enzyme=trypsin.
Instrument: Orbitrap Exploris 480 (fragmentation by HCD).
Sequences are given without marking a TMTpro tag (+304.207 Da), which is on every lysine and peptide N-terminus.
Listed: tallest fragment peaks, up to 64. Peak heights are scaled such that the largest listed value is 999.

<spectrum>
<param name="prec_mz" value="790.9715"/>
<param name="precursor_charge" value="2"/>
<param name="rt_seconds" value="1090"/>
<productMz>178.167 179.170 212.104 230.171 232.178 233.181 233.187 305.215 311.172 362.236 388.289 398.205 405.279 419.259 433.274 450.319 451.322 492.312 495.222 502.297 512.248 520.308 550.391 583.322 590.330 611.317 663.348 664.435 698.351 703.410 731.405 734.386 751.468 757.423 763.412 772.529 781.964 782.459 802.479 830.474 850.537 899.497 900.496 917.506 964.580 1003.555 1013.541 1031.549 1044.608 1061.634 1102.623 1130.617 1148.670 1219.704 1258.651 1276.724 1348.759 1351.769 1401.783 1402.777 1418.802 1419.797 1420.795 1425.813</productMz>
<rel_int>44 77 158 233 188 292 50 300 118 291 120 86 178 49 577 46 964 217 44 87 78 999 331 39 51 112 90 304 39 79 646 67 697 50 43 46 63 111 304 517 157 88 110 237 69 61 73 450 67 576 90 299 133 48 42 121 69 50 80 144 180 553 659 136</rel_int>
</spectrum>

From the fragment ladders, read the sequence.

The uncharged mass of the precursor at m/z 790.9715 (2+) is 1579.928 Da.

The y ladder begins at 19.018 (water plus a proton) and is read from the C-terminus:
y1 451.322: +432.304 = K(+304.21)
y2 550.391: +99.069 = V
y3 664.435: +114.044 = N
y4 751.468: +87.033 = S
y5 850.537: +99.069 = V
y6 964.580: +114.043 = N
y7 1061.634: +97.054 = P
y8 1148.670: +87.036 = S
y9 1219.704: +71.034 = A
The whole peptide (MH+) lies 361.23 above the last y ion, matching G with the terminal +304.21

b series, reading in from the N-terminus, initial value a proton (1.007):
b1 362.236: +361.229 = G with the terminal +304.21
b2 433.274: +71.038 = A
b3 520.308: +87.034 = S
b5 731.405: +211.097 = a gap that could be N + P
b6 830.474: +99.069 = V
b7 917.506: +87.032 = S
b8 1031.549: +114.043 = N
b9 1130.617: +99.068 = V
How far from the last b ion to MH+ minus water? 432.31 = K(+304.21)

The matching peptide is GASPNVSNVK; 1579.918 Da is its calculated mass.

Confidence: 0.99
Peak labels: 212.10 is internal PN; 305.22 is whole tag; 311.17 is internal PNV; 362.24 is b1; 398.21 is internal SPNV; 405.28 is a2; 433.27 is b2; 451.32 is y1; 492.31 is a3; 502.30 is b3-H2O; 512.25 is internal PNVSN; 520.31 is b3; 550.39 is y2; 611.32 is internal PNVSNV; 664.44 is y3; 703.41 is a5; 731.41 is b5; 751.47 is y4; 781.96 is p-H2O++; 782.46 is p-NH3++; 802.48 is a6; 830.47 is b6; 850.54 is y5; 899.50 is b7-H2O; 917.51 is b7; 964.58 is y6; 1003.56 is a8; 1013.54 is b8-H2O; 1031.55 is b8; 1044.61 is y7-NH3; 1061.63 is y7; 1102.62 is a9; 1130.62 is b9; 1148.67 is y8; 1219.70 is y9